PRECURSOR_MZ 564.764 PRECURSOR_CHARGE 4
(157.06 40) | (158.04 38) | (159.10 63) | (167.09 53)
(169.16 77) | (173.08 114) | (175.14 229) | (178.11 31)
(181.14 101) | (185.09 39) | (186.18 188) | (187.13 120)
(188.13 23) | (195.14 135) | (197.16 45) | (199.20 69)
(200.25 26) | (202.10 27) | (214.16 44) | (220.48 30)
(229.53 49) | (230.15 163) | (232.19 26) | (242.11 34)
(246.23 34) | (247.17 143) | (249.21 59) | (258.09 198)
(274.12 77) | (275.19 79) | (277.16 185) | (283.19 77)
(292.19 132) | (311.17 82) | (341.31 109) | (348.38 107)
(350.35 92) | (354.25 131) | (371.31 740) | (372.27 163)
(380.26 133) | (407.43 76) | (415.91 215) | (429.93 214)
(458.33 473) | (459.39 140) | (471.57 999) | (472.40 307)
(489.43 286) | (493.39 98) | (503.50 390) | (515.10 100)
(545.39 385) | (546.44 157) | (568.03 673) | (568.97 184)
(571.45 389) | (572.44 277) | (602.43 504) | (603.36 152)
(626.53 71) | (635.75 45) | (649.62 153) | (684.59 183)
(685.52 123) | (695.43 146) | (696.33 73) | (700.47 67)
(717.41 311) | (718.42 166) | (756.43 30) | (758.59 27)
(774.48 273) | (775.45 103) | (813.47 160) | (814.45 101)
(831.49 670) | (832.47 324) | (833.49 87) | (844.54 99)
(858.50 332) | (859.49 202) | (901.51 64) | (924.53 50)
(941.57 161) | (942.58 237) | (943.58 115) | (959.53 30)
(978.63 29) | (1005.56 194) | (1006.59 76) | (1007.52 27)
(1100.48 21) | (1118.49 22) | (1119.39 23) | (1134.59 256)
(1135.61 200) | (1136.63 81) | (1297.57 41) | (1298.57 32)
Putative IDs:
1. GHK(+58.01)ISDYFEYQGGNGSSPVR - 70%
Neutral mass: 2255.027 Da
Peak assignments: 371.31: y3 | 831.49: a7 | 602.43: y6 | 458.33: y4 | 571.45: b15^3 | 545.39: y5 | 175.14: y1 | 415.91: y9^2 | 186.18: y3^2 | 372.27: y3 M+1 | 941.57: y10-NH3 | 813.47: y9-NH3 | 546.44: y5 M+1 | 603.36: y6 M+1 | 459.39: y4 M+1 | 195.14: b2 | 354.25: y3-NH3 | 814.45: y9-NH3 M+1 | 274.12: y2 | 167.09: a2 | 756.43: y8-NH3 | 1118.49: b9-NH3

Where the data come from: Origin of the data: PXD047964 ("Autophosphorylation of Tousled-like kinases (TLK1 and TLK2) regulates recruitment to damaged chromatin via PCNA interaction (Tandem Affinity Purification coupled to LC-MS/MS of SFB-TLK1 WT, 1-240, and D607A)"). The sample material stems from Homo sapiens. The sample was digested using trypsin. Spectra from Orbitrap Fusion Lumos. MS2 resolution: low (0.5 m/z tolerance).